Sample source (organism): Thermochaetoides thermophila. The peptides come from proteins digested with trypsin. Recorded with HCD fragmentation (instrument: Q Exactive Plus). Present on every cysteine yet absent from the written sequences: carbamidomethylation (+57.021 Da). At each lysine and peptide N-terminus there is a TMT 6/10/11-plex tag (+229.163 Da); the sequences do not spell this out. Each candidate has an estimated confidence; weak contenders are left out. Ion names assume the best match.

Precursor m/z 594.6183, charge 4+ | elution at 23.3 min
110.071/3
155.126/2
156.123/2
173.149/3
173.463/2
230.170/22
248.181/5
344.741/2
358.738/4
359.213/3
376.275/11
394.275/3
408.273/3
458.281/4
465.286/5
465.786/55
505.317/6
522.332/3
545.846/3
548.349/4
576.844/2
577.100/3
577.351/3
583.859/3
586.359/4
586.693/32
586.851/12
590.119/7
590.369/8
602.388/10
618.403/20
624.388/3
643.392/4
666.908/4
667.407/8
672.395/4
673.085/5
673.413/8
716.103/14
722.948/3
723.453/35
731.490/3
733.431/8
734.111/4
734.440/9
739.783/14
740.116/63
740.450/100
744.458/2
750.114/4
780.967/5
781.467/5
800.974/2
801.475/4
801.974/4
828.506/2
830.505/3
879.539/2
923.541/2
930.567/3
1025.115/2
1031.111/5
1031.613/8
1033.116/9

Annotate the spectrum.
y1 +K = 376.275 | y2 +E = 505.317 | y3 +L = 618.403 | y4 +D = 733.431 | y5^2+ +K = 545.846 | y6^2+ +L = 602.388 | y7^2+ +E = 666.908 | y8^2+ +L = 723.453 | y9^2+ +D = 780.967 | y10^2+ +V = 830.505 | y11^3+ +K = 673.085 | b1 +E = 359.213 | b2^2+ +K = 358.738 | b3^2+ +V = 408.273 | b4 +D = 930.567 | b4^2+ = 465.786 | b5^2+ +L = 522.332 | b6^2+ +E = 586.851 | b7^2+ +L = 643.392 | b8^3+ +K = 548.349 | b9^2+ +D = 879.539 | b9^3+ = 586.693 | b10^3+ +L = 624.388 | b11^3+ +E = 667.407 | p-18^4+ = 590.119 | p-17^4+ = 590.369 | tag ion = 230.170 | y9^2+ iso1 = 781.467

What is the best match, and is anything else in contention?
EKVDLELKDLEK
Est. probability: 0.99

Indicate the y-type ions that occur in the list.
y1, y2, y3, y4, y5, y6, y7, y8, y9, y10 and y11.

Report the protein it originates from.
ATP synthase subunit d, mitochondrial (CTHT_0014470, G0S1Q8, Chaetomium thermophilum), residues 108 to 119.

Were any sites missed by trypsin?
No cut occurred after K2 and K8, so the count is 2.

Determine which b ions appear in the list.
b1, b2, b3, b4, b5, b6, b7, b8, b9, b10 and b11.